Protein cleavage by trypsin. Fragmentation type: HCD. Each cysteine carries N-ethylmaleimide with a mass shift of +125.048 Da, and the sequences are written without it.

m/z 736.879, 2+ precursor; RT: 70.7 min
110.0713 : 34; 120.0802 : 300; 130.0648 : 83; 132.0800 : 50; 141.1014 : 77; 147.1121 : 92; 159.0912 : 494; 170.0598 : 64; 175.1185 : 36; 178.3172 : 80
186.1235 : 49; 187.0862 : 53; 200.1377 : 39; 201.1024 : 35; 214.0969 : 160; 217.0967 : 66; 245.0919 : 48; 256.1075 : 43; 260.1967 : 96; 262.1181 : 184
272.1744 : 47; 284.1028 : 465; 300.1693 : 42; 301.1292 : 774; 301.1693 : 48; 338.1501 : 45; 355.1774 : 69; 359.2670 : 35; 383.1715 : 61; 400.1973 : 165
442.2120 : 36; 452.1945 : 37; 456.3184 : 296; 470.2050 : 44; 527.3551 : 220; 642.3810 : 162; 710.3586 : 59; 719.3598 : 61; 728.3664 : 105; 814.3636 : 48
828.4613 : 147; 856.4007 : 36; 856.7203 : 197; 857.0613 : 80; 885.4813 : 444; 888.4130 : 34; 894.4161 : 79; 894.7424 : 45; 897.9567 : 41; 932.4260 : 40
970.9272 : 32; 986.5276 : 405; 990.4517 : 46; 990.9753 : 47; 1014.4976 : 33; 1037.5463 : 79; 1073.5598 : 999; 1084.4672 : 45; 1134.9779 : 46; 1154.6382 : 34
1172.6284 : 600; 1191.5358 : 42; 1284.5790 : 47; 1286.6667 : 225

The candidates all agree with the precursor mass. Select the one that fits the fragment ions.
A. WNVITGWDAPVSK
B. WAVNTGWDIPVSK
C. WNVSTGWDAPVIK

C

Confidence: 0.99
Explained peaks: 1073.56 is y10, 301.13 is b2, 1172.63 is y11, 159.09 is imm. W, 284.10 is b2-NH3, 885.48 is y8, 986.53 is y9, 456.32 is y4, 1286.67 is y12, 527.36 is y5, 400.20 is b3, 642.38 is y6, 828.46 is y7, 728.37 is parent-NH3 2+, 260.20 is y2, 147.11 is y1, 383.17 is b3-NH3, 470.21 is b4-NH3, 359.27 is y3